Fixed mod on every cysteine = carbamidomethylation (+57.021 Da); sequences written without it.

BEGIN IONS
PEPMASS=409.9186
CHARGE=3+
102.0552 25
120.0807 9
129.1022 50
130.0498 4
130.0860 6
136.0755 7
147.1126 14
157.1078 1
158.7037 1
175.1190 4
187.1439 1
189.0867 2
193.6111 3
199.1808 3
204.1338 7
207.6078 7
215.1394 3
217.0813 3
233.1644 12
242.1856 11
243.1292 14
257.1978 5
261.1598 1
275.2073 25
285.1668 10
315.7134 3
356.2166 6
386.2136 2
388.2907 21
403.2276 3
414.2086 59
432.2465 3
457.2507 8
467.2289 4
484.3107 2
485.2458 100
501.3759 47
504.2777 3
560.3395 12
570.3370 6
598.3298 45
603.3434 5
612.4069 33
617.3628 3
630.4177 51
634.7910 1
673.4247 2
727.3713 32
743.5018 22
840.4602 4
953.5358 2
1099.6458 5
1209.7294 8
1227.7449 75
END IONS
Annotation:
ion	m/z
y1	147.1126
y2	275.2073
y3	388.2907
y4	501.3759
y5	630.4177
y5^2	315.7134
b3	414.2086
b3^2	207.6078
b5	598.3298
b6	727.3713
b7	840.4602
b8	953.5358
y1-H2O	129.1022
y1-NH3	130.0860
y2-H2O	257.1978
y5-H2O	612.4069
a1	102.0552
a3	386.2136
a5	570.3370
precursor	1227.7449
int. LK	242.1856
int. QR	285.1668
int. EIL	356.2166
int. EILK	484.3107
Top candidate: EQRLAEILKK (confidence 0.65); else EQLRAEILKK (confidence 0.10); else something else (confidence 0.25)
Observed mass: 1226.734 Da

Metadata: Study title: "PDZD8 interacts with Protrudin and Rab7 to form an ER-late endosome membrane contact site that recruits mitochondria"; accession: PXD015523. Origin (species): Homo sapiens. Conditions of this sample: strain: HCT116; material: cells; treatment: DSP crosslinking; extract: immunoprecipitation, on-bead tryptic digest. The peptides come from proteins digested with trypsin. Acquisition was done on Q Exactive Plus. Fragment m/z values are singly charged equivalents where a charge could be assigned, and as recorded otherwise.